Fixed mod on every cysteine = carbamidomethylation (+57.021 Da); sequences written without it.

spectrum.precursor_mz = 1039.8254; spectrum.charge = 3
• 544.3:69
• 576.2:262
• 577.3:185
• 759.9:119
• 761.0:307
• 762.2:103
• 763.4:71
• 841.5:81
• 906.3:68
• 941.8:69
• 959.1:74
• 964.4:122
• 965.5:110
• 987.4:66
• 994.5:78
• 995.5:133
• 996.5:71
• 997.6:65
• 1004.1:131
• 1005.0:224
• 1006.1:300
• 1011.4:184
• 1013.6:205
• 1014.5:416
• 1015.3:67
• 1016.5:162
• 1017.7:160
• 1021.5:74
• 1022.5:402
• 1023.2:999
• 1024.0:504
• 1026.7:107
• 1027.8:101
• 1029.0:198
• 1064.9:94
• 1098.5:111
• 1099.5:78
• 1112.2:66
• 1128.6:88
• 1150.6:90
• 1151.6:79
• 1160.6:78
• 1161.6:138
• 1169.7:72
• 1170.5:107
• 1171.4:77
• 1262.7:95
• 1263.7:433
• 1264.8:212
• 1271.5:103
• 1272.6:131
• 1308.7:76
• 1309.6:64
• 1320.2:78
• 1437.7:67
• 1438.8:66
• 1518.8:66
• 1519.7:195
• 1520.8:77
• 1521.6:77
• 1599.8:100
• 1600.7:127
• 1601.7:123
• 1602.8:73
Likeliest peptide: CPGFLTYGTTPIAGYPTGIDATTWPNW(+31.99)K, 30%; else CPGFLTYGTTPIAGYPTGIDATTW(+31.99)PNWK, 5%
Measured neutral mass: 3116.454 Da
Assigned peaks, assuming the first:
| m/z | ion |
|---|---|
| 576.2 | y4 |
| 762.2 | y5 +W |
| 964.4 | y7 +TT |
| 1150.6 | y9 +DA |
| 1263.7 | y10 +I |
| 1518.8 | y13 +PTG |
| 759.9 | y13++ |
| 841.5 | y14++ +Y |
| 1272.6 | y23++ |
| 1098.5 | b10 |
| 1308.7 | b12 +PI |
| 1599.8 | b15 +AGY |
| 1271.5 | b24++ |
| 1169.7 | b23-H2O++ |
| 1262.7 | b24-H2O++ |
| 1099.5 | b10 isotope |
| 1151.6 | y9 isotope |
| 1264.8 | y10 isotope |
| 1309.6 | b12 isotope |

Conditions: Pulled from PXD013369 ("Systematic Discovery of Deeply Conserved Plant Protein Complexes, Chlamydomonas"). Source species: Chlamydomonas reinhardtii. Co-fractionation mass spectrometry (CF-MS) of Chlamydomonas reinhardtii native protein extracts, used to find conserved plant protein complexes. Whole-organism extract of strain UTEX 90 was separated by size exclusion and by ion exchange chromatography. An attempted nuclear extract of the cell-wall-less strain UTEX 2337 was separated by size exclusion. Each fraction was analysed by LC-MS/MS. The sample: run type: fraction series; strain: UTEX 2337 (cell wall-less); material: whole cells; extract: nuclear extract (CelLytic PN kit); method: size exclusion fractionation (BioSep-SEC-s4000), Orbitrap Fusion; fraction: 14. The peptides result from digestion with trypsin. MS2 resolution: low (0.5 m/z tolerance).